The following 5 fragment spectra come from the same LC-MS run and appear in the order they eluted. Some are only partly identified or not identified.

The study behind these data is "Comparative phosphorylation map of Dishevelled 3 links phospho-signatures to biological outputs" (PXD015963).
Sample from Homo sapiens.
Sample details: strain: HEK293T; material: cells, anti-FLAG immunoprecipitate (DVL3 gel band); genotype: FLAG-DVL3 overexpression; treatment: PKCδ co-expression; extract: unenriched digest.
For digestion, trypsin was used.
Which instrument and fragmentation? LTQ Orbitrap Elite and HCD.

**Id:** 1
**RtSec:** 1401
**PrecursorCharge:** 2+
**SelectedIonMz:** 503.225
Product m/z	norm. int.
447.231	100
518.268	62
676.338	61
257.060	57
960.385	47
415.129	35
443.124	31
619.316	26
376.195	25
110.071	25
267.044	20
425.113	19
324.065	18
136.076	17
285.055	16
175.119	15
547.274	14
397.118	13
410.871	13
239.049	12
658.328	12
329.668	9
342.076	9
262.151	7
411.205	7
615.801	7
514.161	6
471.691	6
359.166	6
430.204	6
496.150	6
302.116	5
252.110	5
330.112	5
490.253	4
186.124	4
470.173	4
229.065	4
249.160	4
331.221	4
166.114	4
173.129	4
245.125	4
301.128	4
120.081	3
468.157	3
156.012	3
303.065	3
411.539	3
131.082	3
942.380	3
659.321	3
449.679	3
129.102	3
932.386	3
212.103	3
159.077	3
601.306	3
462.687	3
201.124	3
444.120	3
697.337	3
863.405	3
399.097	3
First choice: C[+125.0477]TGTAANSR
Estimated confidence: strong, 90%
Other possibilities: none found
Labelled peaks: 175.119 y1, 262.151 y2, 376.195 y3, 447.231 y4, 518.268 y5, 619.316 y6, 676.338 y7, 330.112 b2, 245.125 y2-NH3, 359.166 y3-NH3, 430.204 y4-NH3, 601.306 y6-H2O, 658.328 y7-H2O, 329.668 y7-H2O 2+, 470.173 b4-H2O, 302.116 a2, 131.082 internal TG-CO, 159.077 internal TG

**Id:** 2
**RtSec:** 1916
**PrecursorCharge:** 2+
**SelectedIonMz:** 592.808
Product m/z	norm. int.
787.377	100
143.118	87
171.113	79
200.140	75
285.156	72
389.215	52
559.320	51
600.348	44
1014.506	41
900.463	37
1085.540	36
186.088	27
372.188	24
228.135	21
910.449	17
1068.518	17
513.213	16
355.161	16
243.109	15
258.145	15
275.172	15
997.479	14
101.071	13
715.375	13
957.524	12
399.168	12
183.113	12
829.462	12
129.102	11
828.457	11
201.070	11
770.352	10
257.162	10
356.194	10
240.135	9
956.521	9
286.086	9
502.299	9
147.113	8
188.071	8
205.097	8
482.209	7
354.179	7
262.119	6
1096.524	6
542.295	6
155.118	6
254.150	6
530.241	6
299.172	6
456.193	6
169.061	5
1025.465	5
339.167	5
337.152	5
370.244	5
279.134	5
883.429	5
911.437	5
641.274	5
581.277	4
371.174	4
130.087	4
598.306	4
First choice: VANLC[+125.0477]GINQK
Estimated confidence: strong, 90%
Other possibilities: none found
Labelled peaks: 147.113 y1, 275.172 y2, 389.215 y3, 502.299 y4, 559.320 y5, 787.377 y6, 900.463 y7, 1014.506 y8, 1085.540 y9, 171.113 b2, 285.156 b3, 910.449 b8, 129.102 y1-H2O, 130.087 y1-NH3, 258.145 y2-NH3, 372.188 y3-NH3, 542.295 y5-NH3, 770.352 y6-NH3, 883.429 y7-NH3, 997.479 y8-NH3, 1068.518 y9-NH3, 143.118 a2, 257.162 a3, 186.088 internal AN, 200.140 internal NL-CO, 228.135 internal NL, 243.109 internal NQ, 286.086 internal C[+125.0477]G, 299.172 internal ANL, 356.194 internal INQ, 399.168 internal LC[+125.0477]G, 456.193 internal NLC[+125.0477], 513.213 internal NLC[+125.0477]G, 101.071 imm Q

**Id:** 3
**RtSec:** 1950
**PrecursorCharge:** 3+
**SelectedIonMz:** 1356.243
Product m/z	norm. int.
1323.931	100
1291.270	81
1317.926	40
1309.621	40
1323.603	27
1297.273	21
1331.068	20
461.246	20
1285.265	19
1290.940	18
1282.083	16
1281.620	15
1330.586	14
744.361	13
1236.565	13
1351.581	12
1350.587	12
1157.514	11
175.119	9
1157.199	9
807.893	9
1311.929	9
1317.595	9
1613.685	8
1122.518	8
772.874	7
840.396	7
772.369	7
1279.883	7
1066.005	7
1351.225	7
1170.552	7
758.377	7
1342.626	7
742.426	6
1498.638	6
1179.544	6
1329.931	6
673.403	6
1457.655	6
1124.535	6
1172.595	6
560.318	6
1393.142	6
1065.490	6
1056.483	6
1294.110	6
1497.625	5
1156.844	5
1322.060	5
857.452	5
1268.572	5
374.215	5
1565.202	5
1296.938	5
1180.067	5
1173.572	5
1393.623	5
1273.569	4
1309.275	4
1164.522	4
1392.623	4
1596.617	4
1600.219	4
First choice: TGGIGDSRPPSFHPHAGGGSQENLDNDT(+79.97)ETDS(+79.97)LVSAQR
Estimated confidence: moderate, 80%
Other possibilities: TGGIGDSRPPSFHPHAGGGSQENLDNDTET(+79.97)DS(+79.97)LVSAQR (very weak, 5%)
Labelled peaks under the best match: 175.119 y1, 374.215 y3, 461.246 y4, 560.318 y5, 673.403 y6, 840.396 y7, 1056.483 y9, 1613.685 y29 2+, 744.361 b8, 1309.621 b13, 772.369 b15 2+, 807.893 b16 2+, 1065.490 b22 2+, 1122.518 b23 2+, 1236.565 b25 2+, 742.426 y7-H3PO4, 857.452 y8-H3PO4, 1268.572 y11-H3PO4, 1497.625 y13-H3PO4, 1330.586 y25-H3PO4 2+, 1170.552 b24-NH3 2+, 1392.623 b28-H3PO4 2+, 1565.202 b31-H3PO4 2+, 1323.603 parent-H3PO4 3+, 1350.587 parent-NH3 3+, 772.874 b15 2+ iso1, 1323.931 parent-H3PO4 3+ iso1, 1498.638 y13-H3PO4 iso1

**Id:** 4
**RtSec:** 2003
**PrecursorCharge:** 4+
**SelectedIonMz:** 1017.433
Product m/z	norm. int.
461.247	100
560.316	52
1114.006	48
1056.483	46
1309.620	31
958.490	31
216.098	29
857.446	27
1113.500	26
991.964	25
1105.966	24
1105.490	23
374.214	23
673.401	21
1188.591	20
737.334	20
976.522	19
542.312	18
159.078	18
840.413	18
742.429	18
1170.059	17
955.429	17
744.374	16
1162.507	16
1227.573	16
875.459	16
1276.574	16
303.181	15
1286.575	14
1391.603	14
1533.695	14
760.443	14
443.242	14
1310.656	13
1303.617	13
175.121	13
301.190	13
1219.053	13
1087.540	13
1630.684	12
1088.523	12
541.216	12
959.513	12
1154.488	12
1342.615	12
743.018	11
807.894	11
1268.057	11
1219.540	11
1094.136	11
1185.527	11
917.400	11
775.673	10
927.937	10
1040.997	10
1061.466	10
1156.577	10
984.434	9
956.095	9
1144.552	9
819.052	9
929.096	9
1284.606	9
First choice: TGGIGDSRPPSFHPHAGGGS(+79.97)QENLDNDTETDSLVS(+79.97)AQR
Estimated confidence: weak, 45%
Other possibilities: TGGIGDSRPPSFHPHAGGGS(+79.97)QENLDNDTETDS(+79.97)LVSAQR (weak, 40%); TGGIGDSRPPSFHPHAGGGS(+79.97)QENLDNDTET(+79.97)DSLVSAQR (very weak, 5%)
Labelled peaks under the best match: 175.121 y1, 303.181 y2, 374.214 y3, 541.216 y4, 840.413 y7, 955.429 y8, 1056.483 y9, 1185.527 y10, 1286.575 y11, 1630.684 y14, 159.078 b2, 216.098 b3, 744.374 b8, 1309.620 b13, 807.894 b16 2+, 1105.490 b22 2+, 737.334 b22 3+, 1162.507 b23 2+, 1219.053 b24 2+, 1276.574 b25 2+, 443.242 y4-H3PO4, 542.312 y5-H3PO4, 742.429 y7-H3PO4, 857.446 y8-H3PO4, 958.490 y9-H3PO4, 1087.540 y10-H3PO4, 1188.591 y11-H3PO4, 1303.617 y12-H3PO4, 927.937 b20-H3PO4 2+, 991.964 b21-H3PO4 2+, 1113.500 b23-H3PO4 2+, 1170.059 b24-H3PO4 2+, 1227.573 b25-H3PO4 2+, 1268.057 b25-NH3 2+, 1284.606 b26-H3PO4 2+, 1114.006 b23-H3PO4 2+ iso1

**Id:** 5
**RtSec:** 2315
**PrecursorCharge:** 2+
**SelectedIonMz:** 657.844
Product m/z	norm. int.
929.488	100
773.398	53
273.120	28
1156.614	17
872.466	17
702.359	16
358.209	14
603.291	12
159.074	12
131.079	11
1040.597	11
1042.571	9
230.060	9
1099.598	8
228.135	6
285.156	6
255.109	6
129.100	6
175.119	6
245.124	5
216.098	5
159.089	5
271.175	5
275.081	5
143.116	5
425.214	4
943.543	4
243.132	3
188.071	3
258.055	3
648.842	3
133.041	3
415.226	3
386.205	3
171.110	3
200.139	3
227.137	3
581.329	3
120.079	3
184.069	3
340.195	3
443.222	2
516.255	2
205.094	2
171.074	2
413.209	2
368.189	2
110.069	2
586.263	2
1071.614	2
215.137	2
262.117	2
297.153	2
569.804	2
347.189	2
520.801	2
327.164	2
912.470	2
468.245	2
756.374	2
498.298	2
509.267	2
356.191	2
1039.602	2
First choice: SAGGIGVAVSC[+125.0477]IR
Estimated confidence: strong, 90%
Other possibilities: none found
Labelled peaks: 175.119 y1, 516.255 y3, 603.291 y4, 702.359 y5, 773.398 y6, 872.466 y7, 929.488 y8, 1042.571 y9, 1099.598 y10, 1156.614 y11, 159.074 b2, 216.098 b3, 273.120 b4, 386.205 b5, 443.222 b6, 271.175 y2-NH3, 586.263 y4-NH3, 756.374 y6-NH3, 569.804 y11-H2O 2+, 255.109 b4-H2O, 368.189 b5-H2O, 425.214 b6-H2O, 131.079 a2, 245.124 a4, 358.209 a5, 648.842 parent-H2O 2+, 228.135 internal GGI, 285.156 internal GGIG